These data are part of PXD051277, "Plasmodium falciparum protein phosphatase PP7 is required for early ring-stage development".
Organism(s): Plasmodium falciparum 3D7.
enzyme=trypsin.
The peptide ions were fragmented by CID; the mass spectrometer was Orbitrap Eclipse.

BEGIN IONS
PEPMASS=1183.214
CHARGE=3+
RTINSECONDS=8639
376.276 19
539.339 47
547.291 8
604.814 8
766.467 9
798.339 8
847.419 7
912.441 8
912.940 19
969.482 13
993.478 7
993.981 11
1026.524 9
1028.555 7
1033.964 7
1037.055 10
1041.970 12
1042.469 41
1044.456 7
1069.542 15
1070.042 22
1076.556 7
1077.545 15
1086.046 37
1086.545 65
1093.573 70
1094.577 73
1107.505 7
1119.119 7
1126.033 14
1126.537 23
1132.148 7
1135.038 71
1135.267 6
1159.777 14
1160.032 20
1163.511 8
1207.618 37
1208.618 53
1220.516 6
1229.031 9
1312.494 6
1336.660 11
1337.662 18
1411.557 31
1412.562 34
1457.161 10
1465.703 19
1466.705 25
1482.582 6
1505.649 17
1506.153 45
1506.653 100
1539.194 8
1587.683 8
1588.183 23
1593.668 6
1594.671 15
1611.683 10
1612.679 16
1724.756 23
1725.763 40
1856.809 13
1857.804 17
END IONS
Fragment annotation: 376.276 (y1 +K[TMT6plex]) | 539.339 (y2 +Y) | 766.467 (y4 +NI) | 1093.573 (y7 +PDD) | 547.291 (y7++) | 1207.618 (y8 +N) | 1336.660 (y9 +E) | 1465.703 (y10 +E) | 912.441 (y13++ +MNI) | 1312.494 (b10) | 1411.557 (b11 +V) | 1611.683 (b13 +SL) | 1724.756 (b14 +I) | 1076.556 (y7-NH3) | 1593.668 (b13-H2O) | 1094.577 (y7 isotope) | 1208.618 (y8 isotope) | 1337.662 (y9 isotope) | 1412.562 (b11 isotope) | 1466.705 (y10 isotope) | 1612.679 (b13 isotope) | 1725.763 (b14 isotope)
Suggested sequence: [TMT6plex]-DGLS[Phospho]DDNDGNVSLIMNIEENPDDNIYK[TMT6plex]
Match confidence: 90%
Also possible: none in contention
Calculated mass: 3546.6115 Da
Share of listed intensity explained: 42%
Cleavages seen: 11 of 26
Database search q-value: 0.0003
Protein: Kelch domain-containing protein (PF3D7_1210600, Q8I5U3)
Residues: 643-669
Species: Plasmodium falciparum
Stretches of unproven order: D1-N10, S12-L13, M15-I17, P21-D23, N24-I25